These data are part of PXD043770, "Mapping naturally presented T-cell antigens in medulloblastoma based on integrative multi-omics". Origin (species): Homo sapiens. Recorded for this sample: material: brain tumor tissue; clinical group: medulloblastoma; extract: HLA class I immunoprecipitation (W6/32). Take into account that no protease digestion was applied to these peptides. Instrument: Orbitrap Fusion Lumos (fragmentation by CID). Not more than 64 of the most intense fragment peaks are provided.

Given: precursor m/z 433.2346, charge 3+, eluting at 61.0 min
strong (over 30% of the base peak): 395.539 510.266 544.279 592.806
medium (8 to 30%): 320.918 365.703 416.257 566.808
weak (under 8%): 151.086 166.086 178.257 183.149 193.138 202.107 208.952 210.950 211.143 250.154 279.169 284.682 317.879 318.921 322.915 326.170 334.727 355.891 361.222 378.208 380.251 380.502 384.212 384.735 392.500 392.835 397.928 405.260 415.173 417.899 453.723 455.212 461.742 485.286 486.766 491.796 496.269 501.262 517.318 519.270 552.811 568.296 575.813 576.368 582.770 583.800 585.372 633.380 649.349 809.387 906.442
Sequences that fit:
  LPDLEGRTHIF	confident
Precursor error: -0.5 ppm | Matched intensity: 73% | Bonds covered: 6 of 10 | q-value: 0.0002 | Protein: 26S proteasome regulatory subunit 7 (PSMC2, P35998) | Position in protein: 345-355 | Protein's organism: Homo sapiens | Observed mass: 1296.682 Da | Residues whose order the peaks leave open: L4-E5, G6-H9
Matched peaks:
ion	m/z
y1	166.086
a2	183.149
b2	211.143
y2	279.169
b3	326.170
y6++	365.703
y10+++	395.539
int. PDLE	455.212
y8++	486.766
b9-H2O++	501.262
b9++	510.266
y9++	544.279
b10++	566.808
b5	568.296
y10-H2O++	583.800
y10++	592.806
parent++	649.349